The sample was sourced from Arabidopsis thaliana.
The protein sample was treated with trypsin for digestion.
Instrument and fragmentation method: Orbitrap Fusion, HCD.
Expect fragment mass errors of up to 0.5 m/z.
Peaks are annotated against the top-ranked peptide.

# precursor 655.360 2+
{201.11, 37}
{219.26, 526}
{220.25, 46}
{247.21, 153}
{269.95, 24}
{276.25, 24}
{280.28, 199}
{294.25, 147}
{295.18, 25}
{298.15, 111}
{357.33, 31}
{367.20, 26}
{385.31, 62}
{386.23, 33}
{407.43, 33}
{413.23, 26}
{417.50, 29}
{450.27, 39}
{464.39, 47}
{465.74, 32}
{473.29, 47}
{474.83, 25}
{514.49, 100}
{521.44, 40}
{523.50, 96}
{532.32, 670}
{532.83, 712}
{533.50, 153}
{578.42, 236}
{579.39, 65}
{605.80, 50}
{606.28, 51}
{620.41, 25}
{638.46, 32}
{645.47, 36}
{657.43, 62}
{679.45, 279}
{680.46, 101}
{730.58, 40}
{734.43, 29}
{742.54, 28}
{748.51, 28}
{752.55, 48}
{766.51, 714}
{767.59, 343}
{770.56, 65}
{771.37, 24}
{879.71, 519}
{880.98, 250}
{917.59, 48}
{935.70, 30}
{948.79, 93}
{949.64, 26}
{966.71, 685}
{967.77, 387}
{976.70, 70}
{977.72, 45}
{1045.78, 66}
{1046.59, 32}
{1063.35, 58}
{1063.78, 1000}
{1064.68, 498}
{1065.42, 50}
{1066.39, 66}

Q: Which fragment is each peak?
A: 294.25 (y2); 407.43 (y3); 464.39 (y4); 521.44 (y5); 578.42 (y6); 679.45 (y7); 766.51 (y8); 879.71 (y9); 966.71 (y10); 1063.78 (y11); 532.32 (y11++); 247.21 (b2); 276.25 (y2-H2O); 748.51 (y8-H2O); 523.50 (y11-H2O++); 413.23 (b4-H2O); 219.26 (a2); 579.39 (y6 iso1); 680.46 (y7 iso1); 767.59 (y8 iso1); 967.77 (y10 iso1); 1064.68 (y11 iso1)

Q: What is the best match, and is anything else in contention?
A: VFPSLSTGGGIFK (almost certain)

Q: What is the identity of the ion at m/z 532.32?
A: It is y11++ at m/z 532.32: the last 11 residues (PSLSTGGGIFK), charge 2+.